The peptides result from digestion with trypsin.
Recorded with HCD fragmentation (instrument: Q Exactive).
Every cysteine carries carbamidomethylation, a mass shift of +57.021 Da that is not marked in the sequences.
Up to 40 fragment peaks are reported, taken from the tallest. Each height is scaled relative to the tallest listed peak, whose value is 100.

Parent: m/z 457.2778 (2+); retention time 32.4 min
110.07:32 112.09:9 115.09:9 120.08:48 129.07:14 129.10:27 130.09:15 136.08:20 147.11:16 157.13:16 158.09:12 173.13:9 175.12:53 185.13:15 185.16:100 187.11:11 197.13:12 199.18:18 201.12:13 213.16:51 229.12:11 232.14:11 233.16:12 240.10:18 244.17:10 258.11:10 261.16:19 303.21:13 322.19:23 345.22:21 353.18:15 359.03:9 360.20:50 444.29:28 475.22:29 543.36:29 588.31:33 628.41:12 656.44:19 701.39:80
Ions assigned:
175.12  y1
232.14  y2
360.20  y3
475.22  y4
588.31  y5
701.39  y6
213.16  b2
158.09  y1-NH3
185.16  a2
201.12  internal-LD-CO
229.12  internal-LD
112.09  R-NH3 immonium
First choice: IVLLDQGR
ID confidence: 0.45
Competing matches: LVLLDQGR (confidence 0.45); IVIDQAVR (confidence 0.10)
Precursor neutral mass: 912.541 Da